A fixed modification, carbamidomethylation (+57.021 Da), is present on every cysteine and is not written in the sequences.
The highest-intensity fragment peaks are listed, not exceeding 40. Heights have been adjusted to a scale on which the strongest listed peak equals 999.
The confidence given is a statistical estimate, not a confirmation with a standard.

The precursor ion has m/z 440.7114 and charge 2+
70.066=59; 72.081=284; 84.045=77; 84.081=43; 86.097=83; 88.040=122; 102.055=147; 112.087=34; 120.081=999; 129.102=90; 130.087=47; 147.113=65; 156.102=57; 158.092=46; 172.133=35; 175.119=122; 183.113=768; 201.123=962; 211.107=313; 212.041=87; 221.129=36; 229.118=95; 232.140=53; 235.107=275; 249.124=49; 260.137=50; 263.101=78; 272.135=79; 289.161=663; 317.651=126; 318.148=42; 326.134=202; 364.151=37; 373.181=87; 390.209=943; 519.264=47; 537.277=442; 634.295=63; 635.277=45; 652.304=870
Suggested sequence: EVDFTGGR
P(correct): 99%
Molecular formula: C37H57N11O14
Precursor mass error: -0.5 ppm
Share of listed intensity explained: 84%
Bond coverage: 6 of 7
Explained peaks: 175.119 (y(1) +R), 232.140 (y(2) +G), 289.161 (y(3) +G), 390.209 (y(4) +T), 537.277 (y(5) +F), 652.304 (y(6) +D), 229.118 (b(2) +EV), 158.092 (y(1)-NH3), 272.135 (y(3)-NH3), 373.181 (y(4)-NH3), 519.264 (y(5)-H2O), 260.137 (y(5)-H2O²⁺), 634.295 (y(6)-H2O), 635.277 (y(6)-NH3), 317.651 (y(6)-H2O²⁺), 211.107 (b(2)-H2O), 326.134 (b(3)-H2O), 102.055 (a(1)), 201.123 (a(2)), 221.129 (FT-CO internal), 235.107 (DF-CO internal), 249.124 (FT internal), 263.101 (DF internal), 364.151 (DFT internal), 72.081 (Imm-V), 84.045 (Imm-E-H2O), 88.040 (Imm-D), 112.087 (Imm-R-NH3), 120.081 (Imm-F)

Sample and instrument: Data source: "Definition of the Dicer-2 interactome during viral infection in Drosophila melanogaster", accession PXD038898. Species sampled: Drosophila melanogaster. The sample: material: whole adult flies; extract: anti-GFP immunoprecipitate. Enzyme used for proteolysis: trypsin. Analysis was carried out on Q Exactive.